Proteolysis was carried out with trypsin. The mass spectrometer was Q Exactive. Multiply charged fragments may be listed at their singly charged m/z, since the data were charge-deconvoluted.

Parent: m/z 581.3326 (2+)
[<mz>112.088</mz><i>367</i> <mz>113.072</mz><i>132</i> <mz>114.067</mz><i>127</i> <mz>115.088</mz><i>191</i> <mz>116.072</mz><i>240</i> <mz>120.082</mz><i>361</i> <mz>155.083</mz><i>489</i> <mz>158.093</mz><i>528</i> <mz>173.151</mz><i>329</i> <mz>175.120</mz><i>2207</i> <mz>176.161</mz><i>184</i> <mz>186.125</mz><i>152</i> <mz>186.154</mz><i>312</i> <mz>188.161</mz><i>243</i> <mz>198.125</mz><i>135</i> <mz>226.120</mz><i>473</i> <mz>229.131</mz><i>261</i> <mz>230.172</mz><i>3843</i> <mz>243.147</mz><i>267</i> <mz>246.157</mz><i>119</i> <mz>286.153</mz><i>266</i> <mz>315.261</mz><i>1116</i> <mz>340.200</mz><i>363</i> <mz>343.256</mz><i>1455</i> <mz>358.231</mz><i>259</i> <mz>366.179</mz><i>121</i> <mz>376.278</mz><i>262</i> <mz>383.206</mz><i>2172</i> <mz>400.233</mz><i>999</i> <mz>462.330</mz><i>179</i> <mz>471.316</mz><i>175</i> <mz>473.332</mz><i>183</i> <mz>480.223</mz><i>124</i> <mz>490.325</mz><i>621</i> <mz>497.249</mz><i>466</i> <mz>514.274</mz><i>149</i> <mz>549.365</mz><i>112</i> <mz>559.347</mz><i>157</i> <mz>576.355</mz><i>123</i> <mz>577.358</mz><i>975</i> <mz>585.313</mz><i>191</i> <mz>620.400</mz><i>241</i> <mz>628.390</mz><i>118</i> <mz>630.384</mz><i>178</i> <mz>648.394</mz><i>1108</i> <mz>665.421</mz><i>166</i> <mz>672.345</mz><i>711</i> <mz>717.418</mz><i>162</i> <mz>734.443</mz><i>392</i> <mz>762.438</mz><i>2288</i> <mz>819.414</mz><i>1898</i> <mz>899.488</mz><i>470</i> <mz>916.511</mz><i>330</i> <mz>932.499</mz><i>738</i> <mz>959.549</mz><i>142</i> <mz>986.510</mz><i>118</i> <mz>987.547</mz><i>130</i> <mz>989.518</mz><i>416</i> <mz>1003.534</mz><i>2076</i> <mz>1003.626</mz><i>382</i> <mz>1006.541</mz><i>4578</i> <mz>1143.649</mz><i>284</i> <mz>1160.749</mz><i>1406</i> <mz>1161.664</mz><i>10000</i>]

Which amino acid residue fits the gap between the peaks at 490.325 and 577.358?
It works out to 87.033, which fits serine (S) (residue mass 87.032).

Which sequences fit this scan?
* (tmt)-LFSANPGAR [secure, 99%]

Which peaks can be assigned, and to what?
175.120 y1, 246.157 y2, 400.233 y4, 514.274 y5, 585.313 y6, 672.345 y7, 819.414 y8, 343.256 b1, 490.325 b2, 577.358 b3, 648.394 b4, 762.438 b5, 916.511 b7, 987.547 b8, 158.093 y1-17, 229.131 y2-17, 286.153 y3-17, 383.206 y4-17, 497.249 y5-17, 559.347 b3-18, 630.384 b4-18, 899.488 b7-17, 315.261 a1, 462.330 a2, 549.365 a3, 620.400 a4, 734.443 a5, 959.549 a8, 1161.664 prec, 226.120 int PGA, 112.088 imm. R-17, 120.082 imm. F, 230.172 whole tag

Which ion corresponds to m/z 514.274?
The peak at m/z 514.274 is assigned to y5, which represents the last 5 residues (NPGAR), charge 1+.